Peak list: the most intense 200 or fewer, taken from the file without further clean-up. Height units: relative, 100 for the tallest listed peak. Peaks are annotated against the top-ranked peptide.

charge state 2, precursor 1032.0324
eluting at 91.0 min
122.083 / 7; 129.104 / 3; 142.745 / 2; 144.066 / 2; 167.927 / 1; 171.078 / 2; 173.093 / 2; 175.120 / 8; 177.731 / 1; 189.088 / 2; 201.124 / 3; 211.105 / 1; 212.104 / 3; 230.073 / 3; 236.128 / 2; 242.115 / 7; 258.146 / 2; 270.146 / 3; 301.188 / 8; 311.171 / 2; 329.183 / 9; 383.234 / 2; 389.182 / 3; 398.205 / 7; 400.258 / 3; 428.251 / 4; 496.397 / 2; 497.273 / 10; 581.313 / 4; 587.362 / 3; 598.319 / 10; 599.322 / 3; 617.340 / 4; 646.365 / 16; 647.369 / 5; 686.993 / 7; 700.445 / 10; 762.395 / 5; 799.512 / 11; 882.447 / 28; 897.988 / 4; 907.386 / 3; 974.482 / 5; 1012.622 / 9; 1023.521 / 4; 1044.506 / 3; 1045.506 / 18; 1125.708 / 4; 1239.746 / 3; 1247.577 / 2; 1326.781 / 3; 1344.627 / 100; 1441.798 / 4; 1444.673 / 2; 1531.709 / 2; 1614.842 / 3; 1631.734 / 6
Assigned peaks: y7 = 799.512; y6 = 700.445; y9 = 1012.622; y1 = 175.120; b3-H2O = 242.115; precursor-NH3++ = 1023.521; y10 = 1125.708; y13 = 1441.798; y11 = 1239.746; y5 = 587.362; y12 = 1326.781; b2-H2O = 171.078; b2 = 189.088
Putative IDs:
#1 TSASTCADSNLNVVLNGLKR, very high
Calculated monoisotopic mass: 2062.0477 Da | Precursor error: +1.2 ppm | Share of listed intensity explained: 18% | Bond coverage: 10 of 19 | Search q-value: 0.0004 | Observed mass: 2062.050 Da | Stretches of unproven order: T1-S2, A3-A7, N12-V13, N16-K19

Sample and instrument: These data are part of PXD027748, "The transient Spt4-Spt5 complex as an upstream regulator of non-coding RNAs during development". Sample organism: Paramecium tetraurelia. Protease: trypsin. Data were collected on Q Exactive.